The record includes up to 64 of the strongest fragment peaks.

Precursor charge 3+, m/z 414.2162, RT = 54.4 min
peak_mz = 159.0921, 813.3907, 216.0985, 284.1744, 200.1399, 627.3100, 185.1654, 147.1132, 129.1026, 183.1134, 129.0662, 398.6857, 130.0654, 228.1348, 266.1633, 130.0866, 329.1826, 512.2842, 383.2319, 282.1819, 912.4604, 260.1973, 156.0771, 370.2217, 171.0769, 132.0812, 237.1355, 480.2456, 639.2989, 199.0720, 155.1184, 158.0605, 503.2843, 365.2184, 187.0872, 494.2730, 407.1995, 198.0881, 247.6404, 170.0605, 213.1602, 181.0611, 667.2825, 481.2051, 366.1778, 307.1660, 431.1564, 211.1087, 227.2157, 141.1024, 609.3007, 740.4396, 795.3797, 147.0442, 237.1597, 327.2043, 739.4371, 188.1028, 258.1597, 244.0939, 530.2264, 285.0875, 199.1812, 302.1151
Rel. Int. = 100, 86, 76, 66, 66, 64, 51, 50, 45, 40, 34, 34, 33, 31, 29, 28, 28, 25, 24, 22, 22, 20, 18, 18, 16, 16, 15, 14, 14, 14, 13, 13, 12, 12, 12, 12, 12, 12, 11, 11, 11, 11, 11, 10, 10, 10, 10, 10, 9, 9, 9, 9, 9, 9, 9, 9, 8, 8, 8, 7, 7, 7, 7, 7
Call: TNLVWDEVHK
Confidence in the match: firm
PTMs: none; Elemental formula: C56H85N15O17; Monoisotopic mass: 1239.6248 Da; Error: +1.6 ppm; Protein: Ribosome biogenesis regulatory protein (rrs1, Q7SX91); Location: 129-138
Marked peaks:
y1 +K 147.1132
y2 +H 284.1744
y4 +EV 512.2842
y5 +D 627.3100
y6 +W 813.3907
y6++ 407.1995
y7 +V 912.4604
b2 +TN 216.0985
b3 +L 329.1826
y1-H2O 129.1026
y1-NH3 130.0866
y2-H2O 266.1633
y4-H2O 494.2730
y4-H2O++ 247.6404
y5-H2O 609.3007
y6-H2O 795.3797
y6-NH3++ 398.6857
b2-H2O 198.0881
b2-NH3 199.0720
a2 188.1028
int LV-CO 185.1654
int NL-CO 200.1399
int LV 213.1602
int NL 228.1348
int VH 237.1355
int WD 302.1151
int NLV 327.2043
int EVH 366.1778
int WDE 431.1564
int DEVH 481.2051
int VWDE 530.2264
immonium W 159.0921

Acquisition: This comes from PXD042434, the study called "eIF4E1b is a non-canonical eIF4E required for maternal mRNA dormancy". The sample was taken from Danio rerio. Enzymatic digestion was performed using trypsin. For these spectra the fragmentation method was HCD.